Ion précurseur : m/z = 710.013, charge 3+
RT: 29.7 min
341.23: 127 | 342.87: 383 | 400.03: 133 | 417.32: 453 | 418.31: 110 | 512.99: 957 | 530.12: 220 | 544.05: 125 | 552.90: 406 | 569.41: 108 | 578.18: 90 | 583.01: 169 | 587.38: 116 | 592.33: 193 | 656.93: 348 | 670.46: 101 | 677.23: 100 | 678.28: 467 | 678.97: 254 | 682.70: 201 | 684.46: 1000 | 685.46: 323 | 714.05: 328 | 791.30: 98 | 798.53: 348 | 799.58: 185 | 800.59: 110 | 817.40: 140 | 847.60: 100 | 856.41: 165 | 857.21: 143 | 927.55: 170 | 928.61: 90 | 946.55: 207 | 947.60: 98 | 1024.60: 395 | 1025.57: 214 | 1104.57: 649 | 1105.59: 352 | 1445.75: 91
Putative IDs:
#1 (+304.21)-TYTM(+15.99)EGTPENPGINQR	99%
PTMs: an iTRAQ 8-plex tag on the N-terminus and oxidation on M4
Chemical formula: C82[13C]7H142N25[15N]O32S
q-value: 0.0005
Residues whose order the peaks leave open: T1-Y2, G6-T7, G12-I13, N14-R16
Interpreted peaks:
y6^2+ 342.87
y7^2+ 400.03
y3 417.32
y3 M+1 418.31
y9^2+ 512.99
b7^2+ 552.90
b2 569.41
y11-18^2+ 583.01
y5 587.38
b3 670.46
y6 684.46
y6 M+1 685.46
b10-18^2+ 714.05
y7 798.53
y7 M+1 799.58
b4 817.40
b13-18^2+ 847.60
b13^2+ 856.41
y8 927.55
y8 M+1 928.61
b5 946.55
b5 M+1 947.60
y9 1024.60
y9 M+1 1025.57
b7 1104.57
b7 M+1 1105.59

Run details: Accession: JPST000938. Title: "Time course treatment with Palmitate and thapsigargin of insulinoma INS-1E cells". Sample species: Rattus rattus. The sample: material: INS-1E insulinoma cells; strain: INS-1E. Protein digestion was performed with trypsin. Fragmentation by CID; spectra measured on LTQ Orbitrap Velos. Fragment masses are of low resolution, good to about 0.5 m/z.